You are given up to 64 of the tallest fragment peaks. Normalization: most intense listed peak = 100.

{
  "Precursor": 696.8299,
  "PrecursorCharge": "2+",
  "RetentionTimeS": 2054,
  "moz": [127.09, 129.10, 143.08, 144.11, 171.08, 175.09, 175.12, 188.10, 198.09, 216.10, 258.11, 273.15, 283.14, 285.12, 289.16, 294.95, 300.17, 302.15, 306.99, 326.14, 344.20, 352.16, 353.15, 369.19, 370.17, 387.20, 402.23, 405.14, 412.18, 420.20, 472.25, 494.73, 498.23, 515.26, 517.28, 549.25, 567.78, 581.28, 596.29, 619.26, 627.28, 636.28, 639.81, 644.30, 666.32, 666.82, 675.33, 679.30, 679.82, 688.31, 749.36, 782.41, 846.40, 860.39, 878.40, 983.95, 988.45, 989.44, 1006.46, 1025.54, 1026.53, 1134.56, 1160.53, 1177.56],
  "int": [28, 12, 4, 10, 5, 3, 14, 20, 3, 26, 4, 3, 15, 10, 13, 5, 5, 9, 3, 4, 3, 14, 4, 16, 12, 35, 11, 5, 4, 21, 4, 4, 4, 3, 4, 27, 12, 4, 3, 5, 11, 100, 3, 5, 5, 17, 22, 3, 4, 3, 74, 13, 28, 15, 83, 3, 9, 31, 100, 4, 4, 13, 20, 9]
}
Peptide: [Carbamyl]-NTKQEISEMNR (moderate, 75%); else NTK[Carbamyl]QEISEMNR (very weak, 25%)
Protein's organism: Homo sapiens; Neutral mass: 1391.645 Da
Assigned peaks under the best match:
ion	m/z
y1	175.12
y2	289.16
y3	420.20
y4	549.25
y5	636.28
y6	749.36
y7	878.40
y8	1006.46
y9	1134.56
y9^2	567.78
b3	387.20
b4	515.26
b5	644.30
y5-17	619.26
y7-18	860.39
y8-18	988.45
y8-17	989.44
y8-18^2	494.73
b3-18	369.19
b3-17	370.17
b4-17	498.23
b5-17	627.28
prec-17^2	688.31
int(QE)	258.11

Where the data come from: organism=Homo sapiens. Protease: trypsin. Fragmentation was done with HCD.